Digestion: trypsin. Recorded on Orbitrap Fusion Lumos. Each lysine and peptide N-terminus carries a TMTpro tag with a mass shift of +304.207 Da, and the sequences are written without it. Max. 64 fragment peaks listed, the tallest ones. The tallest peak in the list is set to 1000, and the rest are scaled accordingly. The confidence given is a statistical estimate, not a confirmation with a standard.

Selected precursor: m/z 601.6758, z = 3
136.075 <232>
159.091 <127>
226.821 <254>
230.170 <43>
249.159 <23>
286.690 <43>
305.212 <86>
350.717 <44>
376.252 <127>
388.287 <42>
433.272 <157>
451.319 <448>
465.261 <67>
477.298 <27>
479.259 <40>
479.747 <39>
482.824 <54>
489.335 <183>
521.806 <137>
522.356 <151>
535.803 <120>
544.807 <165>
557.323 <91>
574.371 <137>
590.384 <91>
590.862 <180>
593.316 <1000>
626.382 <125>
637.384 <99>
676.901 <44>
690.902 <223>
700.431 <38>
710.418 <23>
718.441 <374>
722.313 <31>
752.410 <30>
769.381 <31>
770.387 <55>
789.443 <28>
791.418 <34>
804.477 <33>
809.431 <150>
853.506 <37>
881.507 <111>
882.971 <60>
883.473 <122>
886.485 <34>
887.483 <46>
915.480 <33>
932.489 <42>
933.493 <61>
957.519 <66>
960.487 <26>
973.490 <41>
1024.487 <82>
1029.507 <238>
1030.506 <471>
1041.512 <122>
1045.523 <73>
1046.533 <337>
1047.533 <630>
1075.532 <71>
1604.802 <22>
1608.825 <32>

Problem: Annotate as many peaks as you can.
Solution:
y1 +K	451.319
y2 +A	522.356
y3 +N(deam)	637.384
y4 +D	752.410
y5 +G	809.431
b1 +A	376.252
b2 +I	489.335
b3 +T	590.384
b4 +Q	718.441
b5 +Y	881.507
y5-H2O	791.418
b4-H2O	700.431
a5	853.506
immonium Y	136.075
tag ion	305.212

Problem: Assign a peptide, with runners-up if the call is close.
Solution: AITQYIGDN(deam)AK
Probability correct: 99%

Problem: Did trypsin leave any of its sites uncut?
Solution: None were missed.

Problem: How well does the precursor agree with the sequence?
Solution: Calculation gives m/z 601.6763, hence an error of -0.9 ppm.

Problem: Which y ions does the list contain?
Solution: y1, y2, y3, y4 and y5.

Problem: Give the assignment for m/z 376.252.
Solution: At m/z 376.252: b1, corresponding to the first residue (A), charge 1+.